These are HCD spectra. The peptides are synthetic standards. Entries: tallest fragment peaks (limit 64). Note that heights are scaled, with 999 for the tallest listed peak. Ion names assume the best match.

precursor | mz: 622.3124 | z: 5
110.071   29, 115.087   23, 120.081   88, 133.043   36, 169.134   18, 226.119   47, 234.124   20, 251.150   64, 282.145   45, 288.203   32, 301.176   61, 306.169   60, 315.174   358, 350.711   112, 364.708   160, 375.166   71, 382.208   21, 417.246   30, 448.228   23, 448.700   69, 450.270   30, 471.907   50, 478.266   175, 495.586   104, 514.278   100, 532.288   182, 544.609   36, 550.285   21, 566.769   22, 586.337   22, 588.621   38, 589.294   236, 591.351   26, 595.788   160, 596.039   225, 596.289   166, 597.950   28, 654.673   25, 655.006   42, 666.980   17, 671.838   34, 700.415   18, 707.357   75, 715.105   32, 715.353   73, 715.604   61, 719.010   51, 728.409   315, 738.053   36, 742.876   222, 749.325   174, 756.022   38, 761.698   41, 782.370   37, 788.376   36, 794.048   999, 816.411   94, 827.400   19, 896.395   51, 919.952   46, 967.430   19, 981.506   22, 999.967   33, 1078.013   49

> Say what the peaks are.
* 110.071 = Imm-H
* 120.081 = Imm-F
* 133.043 = Imm-C(cam)
* 226.119 = PQ internal
* 251.150 = b2
* 282.145 = PPS internal
* 288.203 = y2
* 306.169 = b6-H2O^2+
* 315.174 = b6^2+
* 364.708 = b7^2+
* 375.166 = y6^2+
* 382.208 = VPQG internal
* 417.246 = y3
* 448.700 = y7^2+
* 478.266 = PPSPV internal
* 514.278 = b5-H2O
* 532.288 = b5
* 589.294 = y5
* 666.980 = y17^3+
* 700.415 = a7
* 719.010 = y19^3+
* 728.409 = b7
* 738.053 = b21^3+
* 749.325 = y6
* 761.698 = y20^3+
* 794.048 = y21^3+
* 827.400 = y14-NH3^2+
* 896.395 = y7
* 919.952 = y16^2+
* 967.430 = y8
* 999.967 = y17^2+
* 1078.013 = y19^2+

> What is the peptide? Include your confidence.
LHPPSPVPQGVC(cam)PAHREPLAAFC(cam)GDELR, 0.99